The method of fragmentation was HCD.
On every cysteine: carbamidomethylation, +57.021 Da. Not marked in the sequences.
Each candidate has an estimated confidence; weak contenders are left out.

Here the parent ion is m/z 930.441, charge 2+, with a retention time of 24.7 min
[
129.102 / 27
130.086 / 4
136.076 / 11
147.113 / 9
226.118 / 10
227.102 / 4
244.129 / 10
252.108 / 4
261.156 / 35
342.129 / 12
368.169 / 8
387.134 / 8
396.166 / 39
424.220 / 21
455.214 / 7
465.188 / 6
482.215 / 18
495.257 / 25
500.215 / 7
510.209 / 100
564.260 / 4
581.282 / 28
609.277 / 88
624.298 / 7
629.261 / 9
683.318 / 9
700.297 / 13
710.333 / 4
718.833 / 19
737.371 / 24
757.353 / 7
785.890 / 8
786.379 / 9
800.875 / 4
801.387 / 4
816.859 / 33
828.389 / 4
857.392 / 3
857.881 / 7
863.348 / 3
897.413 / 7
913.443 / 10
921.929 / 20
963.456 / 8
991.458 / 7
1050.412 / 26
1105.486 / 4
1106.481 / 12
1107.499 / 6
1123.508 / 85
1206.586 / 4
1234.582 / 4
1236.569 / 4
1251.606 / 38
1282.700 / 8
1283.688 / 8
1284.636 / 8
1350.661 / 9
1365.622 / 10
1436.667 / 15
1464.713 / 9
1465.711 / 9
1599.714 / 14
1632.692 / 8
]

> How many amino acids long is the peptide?
The peptide is 15 residues long.

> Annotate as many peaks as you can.
y1-H2O+ at 129.102, y1-NH3+ at 130.086, imm Y at 136.076, y1+ at 147.113, internal PE at 227.102, y2-NH3+ at 244.129, internal HN at 252.108, y2+ at 261.156, a3+ at 368.169, internal PEC at 387.134, b3+ at 396.166, y3+ at 424.220, a4+ at 482.215, y4+ at 495.257, internal PECL at 500.215, b4+ at 510.209, a5+ at 581.282, b5+ at 609.277, y5+ at 624.298, internal PECLE at 629.261, b11++ at 683.318, internal PECLEA at 700.297, b12++ at 718.833, b6+ at 737.371, y13++ at 801.387, b14++ at 857.392, y7+ at 897.413, precursor-NH3++ at 921.929, b8+ at 963.456, b9-H2O+ at 1105.486, b9-NH3+ at 1106.481, b9+ at 1123.508, y10-NH3+ at 1234.582, b10+ at 1236.569, y10+ at 1251.606, y11+ at 1350.661, b11+ at 1365.622, b12+ at 1436.667, y12+ at 1464.713, y12+ isotope at 1465.711, b13+ at 1599.714

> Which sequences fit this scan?
#1 [Gln->pyro-Glu]-QFHNVKPECLEAYNK: confident

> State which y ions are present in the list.
y1, y2, y3, y4, y5, y7, y10, y11, y12 and y13.

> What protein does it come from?
Protein NipSnap homolog 2 (NIPSNAP2, O75323), residues 77 to 91.